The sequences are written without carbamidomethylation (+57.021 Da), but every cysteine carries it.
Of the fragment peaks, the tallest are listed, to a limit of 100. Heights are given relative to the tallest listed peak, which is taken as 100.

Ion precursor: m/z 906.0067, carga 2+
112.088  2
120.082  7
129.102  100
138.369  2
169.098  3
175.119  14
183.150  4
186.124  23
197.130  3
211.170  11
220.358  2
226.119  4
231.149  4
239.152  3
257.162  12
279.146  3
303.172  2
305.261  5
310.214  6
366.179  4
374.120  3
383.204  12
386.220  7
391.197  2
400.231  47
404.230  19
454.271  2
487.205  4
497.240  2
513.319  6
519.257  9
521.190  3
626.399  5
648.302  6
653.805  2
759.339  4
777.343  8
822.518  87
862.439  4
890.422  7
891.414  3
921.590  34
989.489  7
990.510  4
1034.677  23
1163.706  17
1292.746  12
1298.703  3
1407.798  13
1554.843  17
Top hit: AGKFDEEIVPVLIPQR
Probability: 0.99
Mods: none
Chemical formula: C83H135N21O24
Monoisotopic mass: 1809.9989 Da
Intensity explained: 73%
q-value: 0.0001
Species: Cupriavidus necator
Observed mass: 1809.999 Da
Residues whose order the peaks leave open: A1-K3, P10-V11
Peak annotations:
imm. R-NH3	112.09
imm. F	120.08
y1	175.12
internal GK	186.12
internal VP	197.13
internal PQ	226.12
b3-H2O	239.15
b3	257.16
y2	303.17
internal IVP	310.21
internal DEE	374.12
y3-NH3	383.20
b4-H2O	386.22
internal KFD	391.20
y3	400.23
b4	404.23
internal DEEI	487.21
y4	513.32
b5	519.26
internal FDEE	521.19
y5	626.40
b6	648.30
b7-H2O	759.34
b7	777.34
y7	822.52
b8	890.42
y8	921.59
b9	989.49
y9	1034.68
y10	1163.71
y11	1292.75
b12	1298.70
y12	1407.80
y13	1554.84

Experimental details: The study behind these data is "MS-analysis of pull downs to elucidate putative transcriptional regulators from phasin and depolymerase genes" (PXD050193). The sample derives from Cupriavidus necator H16. Sample details: strain: Re2058/pCB113 (derived from H16); material: promoter pull-down eluate from crude protein extract; medium: mineral salts medium with canola oil and urea; treatment: promoter DNA pull-down. Protease: trypsin. The instrument used was Q Exactive HF. These are deconvoluted peaks, so an ion of higher charge, the precursor included, can appear at its 1+ m/z.